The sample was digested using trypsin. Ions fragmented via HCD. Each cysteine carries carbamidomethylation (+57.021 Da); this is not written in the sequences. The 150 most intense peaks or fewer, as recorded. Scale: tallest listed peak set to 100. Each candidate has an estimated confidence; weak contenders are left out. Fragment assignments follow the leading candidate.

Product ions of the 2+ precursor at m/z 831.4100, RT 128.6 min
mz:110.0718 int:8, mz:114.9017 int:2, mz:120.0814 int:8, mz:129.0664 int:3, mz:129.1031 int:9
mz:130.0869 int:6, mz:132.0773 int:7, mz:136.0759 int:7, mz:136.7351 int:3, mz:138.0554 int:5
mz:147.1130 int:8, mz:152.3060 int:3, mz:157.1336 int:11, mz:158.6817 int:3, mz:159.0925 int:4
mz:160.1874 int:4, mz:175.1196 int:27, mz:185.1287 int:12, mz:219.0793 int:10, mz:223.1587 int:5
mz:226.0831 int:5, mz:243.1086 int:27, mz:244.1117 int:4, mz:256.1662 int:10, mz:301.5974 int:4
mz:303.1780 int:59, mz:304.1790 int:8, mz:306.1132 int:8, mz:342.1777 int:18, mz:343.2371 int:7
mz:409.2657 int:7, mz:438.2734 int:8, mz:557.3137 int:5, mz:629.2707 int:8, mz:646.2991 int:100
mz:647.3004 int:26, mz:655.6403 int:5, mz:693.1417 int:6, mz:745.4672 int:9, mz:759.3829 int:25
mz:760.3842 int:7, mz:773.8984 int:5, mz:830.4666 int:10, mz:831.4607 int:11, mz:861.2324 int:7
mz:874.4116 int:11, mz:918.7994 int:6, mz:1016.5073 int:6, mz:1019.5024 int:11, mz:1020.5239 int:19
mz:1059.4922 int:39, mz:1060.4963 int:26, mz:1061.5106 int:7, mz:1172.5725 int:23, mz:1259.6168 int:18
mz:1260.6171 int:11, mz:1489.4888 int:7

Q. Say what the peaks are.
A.
- a2, 157.1336
- y1, 175.1196
- b2, 185.1287
- int(AM[Oxidation]), 219.0793
- b3, 256.1662
- y2, 303.1780
- y2 M+1, 304.1790
- int(AM[Oxidation]S), 306.1132
- y5-NH3, 629.2707
- y5, 646.2991
- y5 M+1, 647.3004
- y6, 759.3829
- y6 M+1, 760.3842
- y7, 874.4116
- b10, 1016.5073
- y9, 1059.4922
- y9 M+1, 1060.4963
- y10, 1172.5725
- y11, 1259.6168
- y11 M+1, 1260.6171

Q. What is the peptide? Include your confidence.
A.
1. AIAM[Oxidation]SLGQDIPMDQR (90%)

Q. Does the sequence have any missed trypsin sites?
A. Zero.

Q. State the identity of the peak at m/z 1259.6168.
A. That's y11 at m/z 1259.6168, in other words the last 11 residues (SLGQDIPMDQR), charge 1+.

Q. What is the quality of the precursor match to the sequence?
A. Theoretical m/z = 831.4029, thus error = +8.5 ppm.